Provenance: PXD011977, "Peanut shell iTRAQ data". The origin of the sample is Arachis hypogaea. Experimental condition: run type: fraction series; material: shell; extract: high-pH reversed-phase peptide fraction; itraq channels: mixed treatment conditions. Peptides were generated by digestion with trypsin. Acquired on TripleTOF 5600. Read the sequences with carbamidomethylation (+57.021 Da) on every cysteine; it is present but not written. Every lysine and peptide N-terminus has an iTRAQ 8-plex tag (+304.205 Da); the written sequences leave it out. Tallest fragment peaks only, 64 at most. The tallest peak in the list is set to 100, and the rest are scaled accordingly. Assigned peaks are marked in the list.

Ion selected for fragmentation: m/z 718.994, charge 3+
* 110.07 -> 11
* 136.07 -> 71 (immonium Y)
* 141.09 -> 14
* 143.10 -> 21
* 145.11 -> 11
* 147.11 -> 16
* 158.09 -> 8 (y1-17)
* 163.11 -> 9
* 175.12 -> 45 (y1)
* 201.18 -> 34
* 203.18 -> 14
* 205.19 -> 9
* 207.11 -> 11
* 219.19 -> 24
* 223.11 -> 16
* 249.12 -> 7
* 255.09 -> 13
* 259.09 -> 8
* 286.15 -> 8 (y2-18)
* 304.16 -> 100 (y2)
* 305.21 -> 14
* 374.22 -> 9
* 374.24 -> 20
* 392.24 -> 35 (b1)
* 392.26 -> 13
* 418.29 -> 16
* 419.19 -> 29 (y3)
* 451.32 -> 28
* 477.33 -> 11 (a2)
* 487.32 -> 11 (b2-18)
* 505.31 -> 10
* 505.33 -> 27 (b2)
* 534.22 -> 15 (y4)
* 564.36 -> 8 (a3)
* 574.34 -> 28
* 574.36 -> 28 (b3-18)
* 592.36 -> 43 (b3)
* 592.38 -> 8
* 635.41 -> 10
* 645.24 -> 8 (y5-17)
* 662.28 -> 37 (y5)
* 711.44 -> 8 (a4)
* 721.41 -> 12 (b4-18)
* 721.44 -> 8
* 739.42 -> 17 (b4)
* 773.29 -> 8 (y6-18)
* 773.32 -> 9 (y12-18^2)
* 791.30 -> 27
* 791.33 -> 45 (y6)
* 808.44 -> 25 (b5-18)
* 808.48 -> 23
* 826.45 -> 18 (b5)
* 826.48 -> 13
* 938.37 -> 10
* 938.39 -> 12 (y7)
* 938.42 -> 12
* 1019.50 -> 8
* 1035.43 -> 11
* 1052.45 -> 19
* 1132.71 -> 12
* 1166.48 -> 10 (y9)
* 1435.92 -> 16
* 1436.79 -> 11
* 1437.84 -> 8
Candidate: SLSFSYNNFEQDDER
How sure: 99%
Mods: only the fixed ones; Theoretical neutral mass: 2153.9808 Da; Bonds covered: 13 of 14; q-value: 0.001; Residues whose order the peaks leave open: none